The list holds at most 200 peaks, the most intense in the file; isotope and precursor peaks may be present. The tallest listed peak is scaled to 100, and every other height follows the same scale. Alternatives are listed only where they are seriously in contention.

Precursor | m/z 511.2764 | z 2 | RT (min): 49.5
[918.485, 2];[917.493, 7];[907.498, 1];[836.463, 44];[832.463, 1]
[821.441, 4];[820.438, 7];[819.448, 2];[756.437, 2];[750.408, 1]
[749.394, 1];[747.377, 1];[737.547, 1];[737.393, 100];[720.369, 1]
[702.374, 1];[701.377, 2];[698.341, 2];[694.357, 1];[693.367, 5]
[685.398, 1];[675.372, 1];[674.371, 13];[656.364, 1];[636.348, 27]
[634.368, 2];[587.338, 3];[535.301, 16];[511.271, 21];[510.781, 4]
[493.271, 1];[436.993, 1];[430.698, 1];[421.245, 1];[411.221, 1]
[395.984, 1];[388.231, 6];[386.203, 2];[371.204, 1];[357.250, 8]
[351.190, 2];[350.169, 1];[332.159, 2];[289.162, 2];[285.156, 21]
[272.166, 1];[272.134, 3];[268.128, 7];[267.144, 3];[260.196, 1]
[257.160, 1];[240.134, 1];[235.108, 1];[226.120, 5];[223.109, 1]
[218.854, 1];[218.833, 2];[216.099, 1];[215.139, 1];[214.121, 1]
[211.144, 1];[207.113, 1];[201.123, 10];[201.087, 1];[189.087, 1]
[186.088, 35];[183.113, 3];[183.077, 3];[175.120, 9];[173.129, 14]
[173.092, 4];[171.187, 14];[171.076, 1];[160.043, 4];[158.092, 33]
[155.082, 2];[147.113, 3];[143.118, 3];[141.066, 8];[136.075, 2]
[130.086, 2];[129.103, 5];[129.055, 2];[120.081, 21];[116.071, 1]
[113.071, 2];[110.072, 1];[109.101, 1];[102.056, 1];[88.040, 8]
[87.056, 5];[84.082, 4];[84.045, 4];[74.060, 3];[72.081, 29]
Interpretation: NAVTTFVNR (prob. 0.99)
Modified residues: none; Elemental formula: C44H72N14O14; Calculated monoisotopic mass: 1020.5352 Da; Explained intensity: 67%; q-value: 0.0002; Protein's organism: Homo sapiens; Neutral mass: 1020.538 Da
Matched peaks: y1 +R (175.120) | y2 +N (289.162) | y3 +V (388.231) | y4 +F (535.301) | y5 +T (636.348) | y6 +T (737.393) | y7 +V (836.463) | y8 +A (907.498) | b2 +NA (186.088) | b3 +V (285.156) | b4 +T (386.203) | y2-NH3 (272.134) | y3-NH3 (371.204) | y6-NH3 (720.369) | y7-NH3 (819.448) | b3-H2O (267.144) | b3-NH3 (268.128) | a1 (87.056) | a2 (158.092) | a3 (257.160) | internal-VT-CO (173.129) | internal-VT-H2O (183.113) | internal-VT (201.123) | internal-VN (214.121) | internal-TTF-H2O (332.159) | internal-TTF (350.169) | imm. V (72.081) | imm. T (74.060) | imm. F (120.081)

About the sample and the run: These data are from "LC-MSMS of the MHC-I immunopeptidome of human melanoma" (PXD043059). The sample under study is from Homo sapiens. Digestion enzyme: none used. What were the spectra measured on? orbitrap.